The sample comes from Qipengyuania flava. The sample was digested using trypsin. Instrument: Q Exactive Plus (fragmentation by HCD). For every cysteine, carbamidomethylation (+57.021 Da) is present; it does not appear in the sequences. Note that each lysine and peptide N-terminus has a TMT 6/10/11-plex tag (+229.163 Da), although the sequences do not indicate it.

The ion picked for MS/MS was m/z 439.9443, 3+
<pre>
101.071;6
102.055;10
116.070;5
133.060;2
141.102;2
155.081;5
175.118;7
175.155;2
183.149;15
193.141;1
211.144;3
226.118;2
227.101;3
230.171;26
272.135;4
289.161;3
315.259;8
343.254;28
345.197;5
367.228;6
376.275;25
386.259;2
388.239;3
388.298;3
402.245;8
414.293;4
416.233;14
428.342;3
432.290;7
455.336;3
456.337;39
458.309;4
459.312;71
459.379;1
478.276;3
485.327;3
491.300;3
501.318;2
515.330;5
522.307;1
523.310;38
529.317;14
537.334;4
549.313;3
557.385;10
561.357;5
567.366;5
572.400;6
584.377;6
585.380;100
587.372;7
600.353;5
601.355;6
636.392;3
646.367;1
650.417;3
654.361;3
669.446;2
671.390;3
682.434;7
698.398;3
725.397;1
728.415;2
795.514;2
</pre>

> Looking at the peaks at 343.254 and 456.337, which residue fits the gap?
The residue matching the gap of 113.083 is leucine or isoleucine (L/I), residue mass 113.084.

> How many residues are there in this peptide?
It has 7 residues.

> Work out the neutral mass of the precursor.
That works out to 1316.811 Da: (m/z − 1.00728) × 3.

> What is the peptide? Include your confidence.
LLEPIM(ox)K [0.99]

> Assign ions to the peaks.
585.380: b3, 459.312: y2-64, 456.337: b2, 523.310: y2, 343.254: b1, 230.171: intact tag, 376.275: y1, 183.149: internal PI-28, 557.385: a3, 102.055: imm. E, 315.259: a1, 682.434: b4, 367.228: y4^2+, 572.400: y3-64, 567.366: b3-18, 636.392: y3, 211.144: internal PI, 428.342: a2, 227.101: internal EP, 795.514: b5, 669.446: y4-64
Looks chimeric with: DALAQALINR/3 at m/z 438.59, with 175.118: y1, 289.161: y2, 402.245: y3, 416.233: b2, 515.330: y4, 529.317: b3, 600.353: b4, 728.415: b5